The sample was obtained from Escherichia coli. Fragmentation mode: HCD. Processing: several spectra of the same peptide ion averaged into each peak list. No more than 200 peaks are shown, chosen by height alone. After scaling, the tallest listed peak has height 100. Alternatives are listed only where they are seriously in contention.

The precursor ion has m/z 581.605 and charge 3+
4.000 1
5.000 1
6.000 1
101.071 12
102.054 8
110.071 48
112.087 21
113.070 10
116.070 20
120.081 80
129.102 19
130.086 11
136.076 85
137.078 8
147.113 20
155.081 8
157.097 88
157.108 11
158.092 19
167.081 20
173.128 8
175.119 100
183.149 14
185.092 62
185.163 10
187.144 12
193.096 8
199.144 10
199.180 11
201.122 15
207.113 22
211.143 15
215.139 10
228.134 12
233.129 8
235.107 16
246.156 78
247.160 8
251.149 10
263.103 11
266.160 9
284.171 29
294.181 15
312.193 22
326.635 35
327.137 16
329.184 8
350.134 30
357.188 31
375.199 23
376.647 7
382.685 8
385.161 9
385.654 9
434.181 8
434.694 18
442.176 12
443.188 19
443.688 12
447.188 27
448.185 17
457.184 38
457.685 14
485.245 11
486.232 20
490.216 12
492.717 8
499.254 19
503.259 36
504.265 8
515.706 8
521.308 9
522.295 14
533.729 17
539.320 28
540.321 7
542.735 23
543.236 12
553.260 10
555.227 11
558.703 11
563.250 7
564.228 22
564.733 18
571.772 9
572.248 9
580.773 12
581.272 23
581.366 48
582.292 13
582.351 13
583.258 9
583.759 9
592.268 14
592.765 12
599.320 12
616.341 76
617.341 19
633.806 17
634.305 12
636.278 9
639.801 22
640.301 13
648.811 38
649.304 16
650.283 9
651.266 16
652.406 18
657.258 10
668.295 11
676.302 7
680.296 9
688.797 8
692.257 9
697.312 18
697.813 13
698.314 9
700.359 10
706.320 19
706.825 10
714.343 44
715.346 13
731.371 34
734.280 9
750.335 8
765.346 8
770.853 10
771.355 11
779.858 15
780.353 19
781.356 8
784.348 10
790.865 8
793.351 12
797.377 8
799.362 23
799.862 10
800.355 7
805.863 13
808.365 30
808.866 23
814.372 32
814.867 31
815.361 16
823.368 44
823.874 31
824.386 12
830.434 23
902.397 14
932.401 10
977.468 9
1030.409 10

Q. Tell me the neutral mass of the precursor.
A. First m/z − 1.00728, then × 3: 1741.793 Da.

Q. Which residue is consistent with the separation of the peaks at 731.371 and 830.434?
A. Gap: 99.063 | Match: valine (V) | Residue mass: 99.068

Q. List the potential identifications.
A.
1. PSFDIVSEVDLQEAR with a potassium ion in place of a proton (+37.956 Da) (unlocalised) (very high)

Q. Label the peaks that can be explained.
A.
- 175.119: y1
- 246.156: y2
- 375.199: y3
- 503.259: y4
- 616.341: y5
- 731.371: y6
- 830.434: y7
- 542.735: y9^2
- 592.268: y10^2
- 648.811: y11^2
- 706.320: y12^2
- 779.858: y13^2
- 823.368: y14^2
- 185.092: b2
- 447.188: b4
- 157.108: y1-H2O
- 158.092: y1-NH3
- 357.188: y3-H2O
- 485.245: y4-H2O
- 486.232: y4-NH3
- 599.320: y5-NH3
- 714.343: y6-NH3
- 490.216: y8-H2O^2
- 533.729: y9-H2O^2
- 583.258: y10-H2O^2
- 639.801: y11-H2O^2
- 697.312: y12-H2O^2
- 770.853: y13-H2O^2
- 771.355: y13-NH3^2
- 814.372: y14-H2O^2
- 167.081: b2-H2O
- 157.097: a2
- 207.113: internal-SF-CO
- 235.107: internal-SF
- 263.103: internal-FD
- 350.134: internal-SFD
- 101.071: imm(Q)
- 102.054: imm(E)
- 112.087: imm(R-NH3)
- 120.081: imm(F)
- 247.160: y2 M+1
- 448.185: b4 M+1
- 504.265: y4 M+1
- 543.236: y9^2 M+1
- 583.759: y10-H2O^2 M+1
- 592.765: y10^2 M+1
- 617.341: y5 M+1
- 640.301: y11-H2O^2 M+1
- 649.304: y11^2 M+1
- 697.813: y12-H2O^2 M+1
- 698.314: y12-H2O^2 M+2
- 706.825: y12^2 M+1
- 715.346: y6-NH3 M+1
- 780.353: y13^2 M+1
- 814.867: y14-H2O^2 M+1
- 815.361: y14-H2O^2 M+2
- 823.874: y14^2 M+1
- 824.386: y14^2 M+2

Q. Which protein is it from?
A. Nucleotide-binding protein YajQ (yajQ, P0A8E7), residues 2 to 16.

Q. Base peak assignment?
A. m/z 175.119, ion y1, the last residue (R), charge 1+.

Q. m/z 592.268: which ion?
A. That's y10^2 at m/z 592.268, in other words the last 10 residues (VSEVDLQEAR), charge 2+.